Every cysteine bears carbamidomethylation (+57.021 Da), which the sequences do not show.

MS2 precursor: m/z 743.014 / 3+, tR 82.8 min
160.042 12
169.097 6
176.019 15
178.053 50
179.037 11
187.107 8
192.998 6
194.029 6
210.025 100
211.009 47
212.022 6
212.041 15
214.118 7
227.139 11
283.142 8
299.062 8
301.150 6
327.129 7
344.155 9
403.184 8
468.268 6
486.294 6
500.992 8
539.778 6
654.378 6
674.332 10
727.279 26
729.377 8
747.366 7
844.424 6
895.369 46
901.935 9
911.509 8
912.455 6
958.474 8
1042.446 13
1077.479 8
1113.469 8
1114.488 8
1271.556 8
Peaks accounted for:
  747.366 y6
  1077.479 y9
  844.424 y16++
  901.935 y17++
  283.142 a2
Top candidate: YFNDKSPGAVASNESEELNR
Confidence: 60%
Alternative assignments: n/a
Neutral mass: 2226.020 Da

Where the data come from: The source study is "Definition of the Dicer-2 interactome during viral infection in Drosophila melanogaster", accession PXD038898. Sample source (organism): Drosophila melanogaster. The sample: material: whole adult flies; extract: anti-GFP immunoprecipitate. The sample was digested using trypsin. Instrument for these spectra: Q Exactive.